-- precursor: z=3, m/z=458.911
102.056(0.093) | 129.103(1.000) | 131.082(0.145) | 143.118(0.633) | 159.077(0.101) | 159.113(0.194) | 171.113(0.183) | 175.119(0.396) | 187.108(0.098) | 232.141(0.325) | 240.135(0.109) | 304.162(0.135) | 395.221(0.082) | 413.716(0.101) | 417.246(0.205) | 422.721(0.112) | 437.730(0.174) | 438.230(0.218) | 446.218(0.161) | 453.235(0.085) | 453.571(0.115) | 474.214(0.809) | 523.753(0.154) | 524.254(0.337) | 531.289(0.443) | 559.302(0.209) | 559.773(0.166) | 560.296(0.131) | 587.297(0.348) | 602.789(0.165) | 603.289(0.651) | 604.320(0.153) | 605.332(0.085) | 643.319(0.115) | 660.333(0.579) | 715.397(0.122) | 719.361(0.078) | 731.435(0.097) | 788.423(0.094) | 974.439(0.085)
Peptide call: MRGEIKENLER, probability 0.99
Chemical formula: C56H99N19O19S
Share of listed intensity explained: 42%
Bonds covered: 7 of 10
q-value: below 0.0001
Neutral mass: 1373.711 Da
Order not fixed by the main ion series: M1-E4
Fragment assignments:
b4	474.214
y5	660.333
y4	531.289
y1	175.119
b5	587.297
a5	559.302
y3	417.246
a4	446.218
y2	304.162
b6	715.397
precursor-NH3³⁺ 13C	453.571
b7²⁺	422.721
b7-H2O²⁺	413.716
y6	788.423
immonium E	102.056
precursor-NH3³⁺	453.235

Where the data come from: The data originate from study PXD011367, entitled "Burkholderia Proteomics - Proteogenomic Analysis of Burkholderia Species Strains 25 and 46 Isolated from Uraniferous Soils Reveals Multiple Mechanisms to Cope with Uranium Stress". The biological source of the sample is Burkholderia sp. H5.7(2011). Recorded for this sample: strain: SRS-46; genome: SAMN08567954; material: cells; treatment: untreated (no uranium); dose: 0 µM uranium; time: 1 day; medium: 4 M medium with 0.04% yeast extract. Cleavage enzyme: trypsin. Source instrument: Q Exactive.